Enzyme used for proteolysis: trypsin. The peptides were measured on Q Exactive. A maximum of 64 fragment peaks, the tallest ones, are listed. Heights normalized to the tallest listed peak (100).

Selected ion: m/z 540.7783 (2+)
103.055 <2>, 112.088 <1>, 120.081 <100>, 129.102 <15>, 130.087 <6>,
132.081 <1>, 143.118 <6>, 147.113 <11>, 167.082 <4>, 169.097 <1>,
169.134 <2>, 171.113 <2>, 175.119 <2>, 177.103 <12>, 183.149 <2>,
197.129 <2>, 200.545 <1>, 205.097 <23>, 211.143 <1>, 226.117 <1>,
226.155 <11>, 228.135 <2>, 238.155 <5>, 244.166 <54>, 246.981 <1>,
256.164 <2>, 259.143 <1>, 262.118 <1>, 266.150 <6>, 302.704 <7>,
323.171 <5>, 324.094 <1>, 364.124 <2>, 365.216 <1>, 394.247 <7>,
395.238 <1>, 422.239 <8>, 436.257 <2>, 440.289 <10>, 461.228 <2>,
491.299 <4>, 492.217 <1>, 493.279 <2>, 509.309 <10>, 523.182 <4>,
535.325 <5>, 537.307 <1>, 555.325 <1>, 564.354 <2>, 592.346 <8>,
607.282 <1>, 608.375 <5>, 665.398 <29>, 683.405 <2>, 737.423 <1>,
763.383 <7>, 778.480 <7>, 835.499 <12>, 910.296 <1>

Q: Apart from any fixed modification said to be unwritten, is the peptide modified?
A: Yes, the peptide has phosphorylation on S6.

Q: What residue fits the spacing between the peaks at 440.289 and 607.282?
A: Gap: 166.993 | Match: serine (S) with phosphorylation | Residue mass: 166.998

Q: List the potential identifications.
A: FGLGVS(ph)PVPK [99%]

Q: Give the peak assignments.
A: [(120.081, "imm F"), (129.102, "y1-18"), (130.087, "y1-17"), (143.118, "int(GL-28)"), (147.113, "y1"), (169.134, "int(PV-28)"), (171.113, "int(GL)"), (177.103, "a2"), (197.129, "int(PV)"), (205.097, "b2"), (226.155, "y2-18"), (228.135, "int(GLG)"), (244.166, "y2"), (324.094, "int(GVS(ph))"), (440.289, "y4"), (509.309, "y5-98"), (607.282, "y5"), (608.375, "y6-98"), (665.398, "y7-98"), (763.383, "y7"), (778.480, "y8-98"), (835.499, "y9-98")]

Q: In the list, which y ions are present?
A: y1, y2, y4, y5 and y7.

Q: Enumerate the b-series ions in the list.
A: b2.

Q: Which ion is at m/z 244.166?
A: The peak at m/z 244.166 is y2: the last 2 residues (PK), charge 1+.